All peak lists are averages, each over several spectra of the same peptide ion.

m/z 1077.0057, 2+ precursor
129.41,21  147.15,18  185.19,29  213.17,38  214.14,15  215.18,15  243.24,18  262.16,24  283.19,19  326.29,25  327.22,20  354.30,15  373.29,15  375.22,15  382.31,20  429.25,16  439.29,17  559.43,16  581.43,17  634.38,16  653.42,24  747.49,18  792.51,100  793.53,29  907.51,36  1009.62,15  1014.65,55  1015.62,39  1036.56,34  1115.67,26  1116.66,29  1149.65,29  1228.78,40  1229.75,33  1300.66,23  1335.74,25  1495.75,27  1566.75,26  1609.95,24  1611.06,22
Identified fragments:
147.15 → y1
581.43 → y5
792.51 → y7
907.51 → y8
1036.56 → y9
1149.65 → y10
1335.74 → y11
1495.75 → y12
1566.75 → y13
213.17 → b2
185.19 → a2
559.43 → a5
793.53 → y7 M+1
Best match: VLNM[+15.9949]LAC[+57.0215]WIEDPNSEAFK - very strong
Modified residues: oxidation on M4 and carbamidomethylation on C7 | Molecular formula: C95H145N23O30S2 | Explained intensity: 41% | Bond coverage: 10 of 17

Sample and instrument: Sample origin: Zea mays. Fragmentation = HCD. Low-resolution MS/MS; allow 0.5 m/z on fragment masses.